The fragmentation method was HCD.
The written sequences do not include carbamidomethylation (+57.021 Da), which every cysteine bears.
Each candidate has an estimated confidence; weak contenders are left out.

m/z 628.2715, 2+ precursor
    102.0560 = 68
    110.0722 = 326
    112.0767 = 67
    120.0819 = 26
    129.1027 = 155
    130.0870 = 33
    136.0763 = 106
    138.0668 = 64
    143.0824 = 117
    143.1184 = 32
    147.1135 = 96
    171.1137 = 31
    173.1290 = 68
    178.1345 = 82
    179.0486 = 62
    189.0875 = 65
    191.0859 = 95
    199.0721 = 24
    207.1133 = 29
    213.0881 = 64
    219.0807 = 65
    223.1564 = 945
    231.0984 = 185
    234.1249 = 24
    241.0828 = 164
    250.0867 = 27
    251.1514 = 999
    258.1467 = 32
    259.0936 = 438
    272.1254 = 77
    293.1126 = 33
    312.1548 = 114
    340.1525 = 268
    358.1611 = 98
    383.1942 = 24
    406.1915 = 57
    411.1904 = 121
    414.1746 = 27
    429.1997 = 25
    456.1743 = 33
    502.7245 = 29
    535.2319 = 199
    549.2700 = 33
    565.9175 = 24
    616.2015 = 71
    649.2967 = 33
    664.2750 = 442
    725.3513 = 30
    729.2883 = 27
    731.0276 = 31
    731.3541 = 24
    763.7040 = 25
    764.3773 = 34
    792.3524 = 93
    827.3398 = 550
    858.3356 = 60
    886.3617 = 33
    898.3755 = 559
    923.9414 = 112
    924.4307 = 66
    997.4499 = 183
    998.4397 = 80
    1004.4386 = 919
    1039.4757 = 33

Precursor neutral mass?
With 1.00728 as the proton mass, (m/z − 1.00728) × 2 = 1254.528 Da.

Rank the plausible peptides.
EEVAYEERAC
Posterior probability: 99%

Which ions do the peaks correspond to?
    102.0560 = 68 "a1"
    110.0722 = 326 "n/a"
    112.0767 = 67 "n/a"
    120.0819 = 26 "n/a"
    129.1027 = 155 "n/a"
    130.0870 = 33 "n/a"
    136.0763 = 106 "Imm-Y"
    138.0668 = 64 "n/a"
    143.0824 = 117 "n/a"
    143.1184 = 32 "n/a"
    147.1135 = 96 "n/a"
    171.1137 = 31 "n/a"
    173.1290 = 68 "n/a"
    178.1345 = 82 "n/a"
    179.0486 = 62 "y1"
    189.0875 = 65 "n/a"
    191.0859 = 95 "n/a"
    199.0721 = 24 "n/a"
    207.1133 = 29 "n/a"
    213.0881 = 64 "n/a"
    219.0807 = 65 "n/a"
    223.1564 = 945 "n/a"
    231.0984 = 185 "a2"
    234.1249 = 24 "n/a"
    241.0828 = 164 "b2-18"
    250.0867 = 27 "y2"
    251.1514 = 999 "n/a"
    258.1467 = 32 "n/a"
    259.0936 = 438 "b2"
    272.1254 = 77 "n/a"
    293.1126 = 33 "n/a"
    312.1548 = 114 "n/a"
    340.1525 = 268 "b3-18"
    358.1611 = 98 "b3"
    383.1942 = 24 "n/a"
    406.1915 = 57 "y3"
    411.1904 = 121 "b4-18"
    414.1746 = 27 "y6^2"
    429.1997 = 25 "b4"
    456.1743 = 33 "n/a"
    502.7245 = 29 "n/a"
    535.2319 = 199 "y4"
    549.2700 = 33 "n/a"
    565.9175 = 24 "n/a"
    616.2015 = 71 "n/a"
    649.2967 = 33 "n/a"
    664.2750 = 442 "y5"
    725.3513 = 30 "n/a"
    729.2883 = 27 "n/a"
    731.0276 = 31 "n/a"
    731.3541 = 24 "n/a"
    763.7040 = 25 "n/a"
    764.3773 = 34 "n/a"
    792.3524 = 93 "n/a"
    827.3398 = 550 "y6"
    858.3356 = 60 "n/a"
    886.3617 = 33 "n/a"
    898.3755 = 559 "y7"
    923.9414 = 112 "n/a"
    924.4307 = 66 "n/a"
    997.4499 = 183 "y8"
    998.4397 = 80 "n/a"
    1004.4386 = 919 "n/a"
    1039.4757 = 33 "n/a"